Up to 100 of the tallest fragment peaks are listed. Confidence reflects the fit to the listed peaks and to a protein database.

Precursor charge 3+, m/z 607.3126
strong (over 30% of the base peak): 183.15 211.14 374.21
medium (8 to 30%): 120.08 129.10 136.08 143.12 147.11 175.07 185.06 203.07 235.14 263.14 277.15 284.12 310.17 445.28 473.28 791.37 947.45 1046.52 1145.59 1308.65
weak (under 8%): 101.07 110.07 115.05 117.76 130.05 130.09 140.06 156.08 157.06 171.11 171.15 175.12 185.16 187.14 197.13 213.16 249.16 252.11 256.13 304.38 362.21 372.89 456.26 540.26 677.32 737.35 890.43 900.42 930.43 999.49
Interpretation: DSVPIYVVGVNHTEYK (very high)
Molecular formula: C83H126N20O26; Theoretical neutral mass: 1818.9152 Da; Explained intensity: 50%; Backbone bonds with an ion: 11 of 15; Observed mass: 1818.916 Da; Order taken from the database: D1-S2, V3-I5, T13-E14
Annotated peaks:
374.21: int. PIY
203.07: b2
947.45: y8
136.08: Imm-Y
284.12: b3-H2O
1046.52: y9
175.07: a2
473.28: int. VPIY
310.17: y2
185.06: b2-H2O
129.10: y1-H2O
1308.65: y11
147.11: y1
1145.59: y10
791.37: y6
110.07: Imm-H
130.09: y1-NH3
930.43: y8-NH3
677.32: y5
540.26: y4
890.43: y7
362.21: int. YVV

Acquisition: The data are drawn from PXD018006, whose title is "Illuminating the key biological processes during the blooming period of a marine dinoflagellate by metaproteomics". The sample is from Prorocentrum donghaiense. Sample details: material: cells (field phytoplankton); setting: coastal sea, dinoflagellate bloom area; extract: tryptic peptides, high-pH reversed-phase fraction. Enzyme used for proteolysis: trypsin. Tandem mass spectra were obtained on Q Exactive HF by means of HCD fragmentation.